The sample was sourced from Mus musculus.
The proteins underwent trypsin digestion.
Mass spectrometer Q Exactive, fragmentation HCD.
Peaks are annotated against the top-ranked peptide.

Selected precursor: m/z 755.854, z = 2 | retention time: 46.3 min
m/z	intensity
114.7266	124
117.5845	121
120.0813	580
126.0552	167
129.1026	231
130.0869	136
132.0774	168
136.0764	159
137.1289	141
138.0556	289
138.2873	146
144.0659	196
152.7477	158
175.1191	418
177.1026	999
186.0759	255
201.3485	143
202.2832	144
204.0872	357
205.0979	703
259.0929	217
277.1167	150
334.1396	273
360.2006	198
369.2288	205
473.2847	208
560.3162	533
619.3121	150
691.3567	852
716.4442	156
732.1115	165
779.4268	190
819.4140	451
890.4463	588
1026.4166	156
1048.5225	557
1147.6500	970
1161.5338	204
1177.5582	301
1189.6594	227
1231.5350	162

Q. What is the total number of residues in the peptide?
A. Number of residues: 14.

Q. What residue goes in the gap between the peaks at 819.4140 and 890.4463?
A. The residue mass of alanine (A) is 71.0371, which matches the gap of 71.0323.

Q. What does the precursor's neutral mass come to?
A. 1509.693 Da, found by subtracting 1.00728 from the m/z and multiplying the difference by 2.

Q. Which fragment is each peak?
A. 177.1026 [a2] | 691.3567 [y6] | 205.0979 [b2] | 890.4463 [y8] | 120.0813 [imm(F)] | 1048.5225 [y10] | 560.3162 [y5] | 819.4140 [y7] | 175.1191 [y1] | 1177.5582 [y11] | 334.1396 [b3] | 259.0929 [EE internal] | 473.2847 [y4] | 360.2006 [y3] | 277.1167 [FE internal]

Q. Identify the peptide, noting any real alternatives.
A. GFEEGTAQMSLGQR - 0.99